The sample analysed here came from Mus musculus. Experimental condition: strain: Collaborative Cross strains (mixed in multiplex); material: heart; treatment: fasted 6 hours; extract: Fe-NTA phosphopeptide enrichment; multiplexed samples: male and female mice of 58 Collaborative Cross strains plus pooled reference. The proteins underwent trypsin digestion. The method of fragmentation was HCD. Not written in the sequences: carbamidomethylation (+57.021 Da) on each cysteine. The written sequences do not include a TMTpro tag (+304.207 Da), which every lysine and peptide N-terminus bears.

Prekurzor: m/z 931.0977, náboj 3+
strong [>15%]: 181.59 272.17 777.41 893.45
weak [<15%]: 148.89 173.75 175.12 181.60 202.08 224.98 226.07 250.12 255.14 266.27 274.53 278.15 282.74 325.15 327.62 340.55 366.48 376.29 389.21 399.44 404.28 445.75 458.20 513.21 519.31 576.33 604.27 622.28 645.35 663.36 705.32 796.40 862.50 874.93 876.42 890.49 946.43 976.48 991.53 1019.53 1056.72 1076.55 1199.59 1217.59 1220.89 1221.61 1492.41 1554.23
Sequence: VDGSNLEGGSQQGPST(ph)PPNTPDPR
Probability: 0.80
Alternatives: VDGSNLEGGSQQGPS(ph)TPPNTPDPR (confidence 0.15)
The fragments leave the site open.
Protein match: Myozenin-2 (Myoz2, Q9JJW5)
Position in protein: 92-115
Protein's organism: Mus musculus
Fragment matches, assuming the first: 272.17: y2, 893.45: y8, 777.41: b5, 622.28: PPNTPD internal, 1019.53: b7, 519.31: b2, 404.28: b1, 890.49: b6, 175.12: y1, 576.33: b3, 1076.55: b8, 862.50: a6, 255.14: y2-NH3, 1217.59: y12-H3PO4, 663.36: b4, 976.48: y9-H3PO4, 645.35: b4-H2O, 796.40: y7, 376.29: a1, 202.08: SN internal, 876.42: y8-NH3